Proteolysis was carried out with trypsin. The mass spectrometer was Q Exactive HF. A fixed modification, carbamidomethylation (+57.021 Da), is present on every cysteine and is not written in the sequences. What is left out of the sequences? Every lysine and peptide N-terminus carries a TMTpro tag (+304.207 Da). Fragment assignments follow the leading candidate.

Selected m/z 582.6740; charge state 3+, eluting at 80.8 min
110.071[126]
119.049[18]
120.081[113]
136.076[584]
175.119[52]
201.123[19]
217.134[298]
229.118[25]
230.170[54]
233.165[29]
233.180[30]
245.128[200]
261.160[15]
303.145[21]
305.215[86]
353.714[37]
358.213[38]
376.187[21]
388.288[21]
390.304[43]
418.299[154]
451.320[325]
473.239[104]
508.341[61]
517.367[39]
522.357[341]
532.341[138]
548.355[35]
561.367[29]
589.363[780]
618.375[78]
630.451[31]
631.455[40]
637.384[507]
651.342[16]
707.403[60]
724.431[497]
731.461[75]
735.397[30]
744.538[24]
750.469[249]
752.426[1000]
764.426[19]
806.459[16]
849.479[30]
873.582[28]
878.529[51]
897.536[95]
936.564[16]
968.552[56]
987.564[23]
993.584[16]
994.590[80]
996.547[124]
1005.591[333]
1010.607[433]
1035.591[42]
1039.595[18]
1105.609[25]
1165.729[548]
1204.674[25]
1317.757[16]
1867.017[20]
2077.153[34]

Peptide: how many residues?
The peptide has 10 residues.

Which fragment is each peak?
451.320 y1 +K; 522.357 y2 +A; 637.384 y3 +D; 750.469 y4 +L; 897.536 y5 +F; 994.590 y6 +P; 418.299 b1 +L; 532.341 b2 +N; 589.363 b3 +G; 752.426 b4 +Y; 849.479 b5 +P; 996.547 b6 +F; 735.397 b4-17; 390.304 a1; 561.367 a3; 724.431 a4; 968.552 a6; 201.123 LD-28 internal; 217.134 PF-28 internal; 229.118 LD internal; 233.165 FL-28 internal; 245.128 PF internal; 261.160 FL internal; 358.213 PFL internal; 376.187 FLD internal; 473.239 PFLD internal; 120.081 immonium F; 136.076 immonium Y; 305.215 tag ion

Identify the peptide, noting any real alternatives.
LNGYPFLDAK - near certain, 99%